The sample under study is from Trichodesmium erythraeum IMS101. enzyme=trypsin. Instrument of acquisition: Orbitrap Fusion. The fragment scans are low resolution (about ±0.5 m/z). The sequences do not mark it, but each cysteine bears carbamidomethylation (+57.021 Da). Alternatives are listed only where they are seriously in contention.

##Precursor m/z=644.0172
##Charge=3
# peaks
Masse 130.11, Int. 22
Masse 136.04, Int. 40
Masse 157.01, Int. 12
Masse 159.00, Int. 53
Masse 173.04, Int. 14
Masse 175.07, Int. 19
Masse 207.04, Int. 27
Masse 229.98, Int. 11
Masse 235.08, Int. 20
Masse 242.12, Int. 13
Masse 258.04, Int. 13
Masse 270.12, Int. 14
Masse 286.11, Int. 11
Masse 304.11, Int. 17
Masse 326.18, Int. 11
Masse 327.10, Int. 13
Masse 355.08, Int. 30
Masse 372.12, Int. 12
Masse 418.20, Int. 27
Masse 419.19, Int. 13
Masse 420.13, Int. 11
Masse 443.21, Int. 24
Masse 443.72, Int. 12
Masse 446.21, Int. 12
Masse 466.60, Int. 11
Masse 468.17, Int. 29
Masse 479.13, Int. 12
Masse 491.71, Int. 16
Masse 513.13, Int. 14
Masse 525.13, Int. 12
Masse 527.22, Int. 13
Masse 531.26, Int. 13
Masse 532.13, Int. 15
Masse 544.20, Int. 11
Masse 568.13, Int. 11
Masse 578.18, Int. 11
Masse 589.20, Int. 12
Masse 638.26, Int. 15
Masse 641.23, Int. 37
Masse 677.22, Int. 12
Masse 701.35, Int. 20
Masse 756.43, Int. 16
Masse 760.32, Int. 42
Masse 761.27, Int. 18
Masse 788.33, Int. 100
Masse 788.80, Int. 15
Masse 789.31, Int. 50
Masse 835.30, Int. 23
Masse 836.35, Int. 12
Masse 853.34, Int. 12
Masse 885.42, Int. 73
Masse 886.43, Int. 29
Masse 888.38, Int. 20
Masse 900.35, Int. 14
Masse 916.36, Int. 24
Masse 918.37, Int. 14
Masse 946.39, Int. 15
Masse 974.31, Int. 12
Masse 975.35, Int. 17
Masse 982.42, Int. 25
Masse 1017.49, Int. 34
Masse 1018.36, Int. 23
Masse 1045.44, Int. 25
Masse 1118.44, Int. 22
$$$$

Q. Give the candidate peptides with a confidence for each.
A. RIPCNFWAPSGIIVATK 99%

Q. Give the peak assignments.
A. 418.20 is y4; 531.26 is y5; 701.35 is y7; 885.42 is y9; 443.21 is y9++; 270.12 is b2; 136.04 is b2++; 527.22 is b4; 641.23 is b5; 974.31 is b7; 1045.44 is b8; 242.12 is a2; 760.32 is a6; 946.39 is a7; 788.33 is b6 or y8; 638.26 is prec-H2O+++; 159.00 is Imm-W; 886.43 is y9 M+1

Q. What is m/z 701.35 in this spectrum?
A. m/z: 701.35 | Ion: y7 | Description: the last 7 residues (GIIVATK), charge 1+

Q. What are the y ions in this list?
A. y4, y5, y7 and y9.

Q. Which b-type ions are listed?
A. b2, b4, b5, b7 and b8.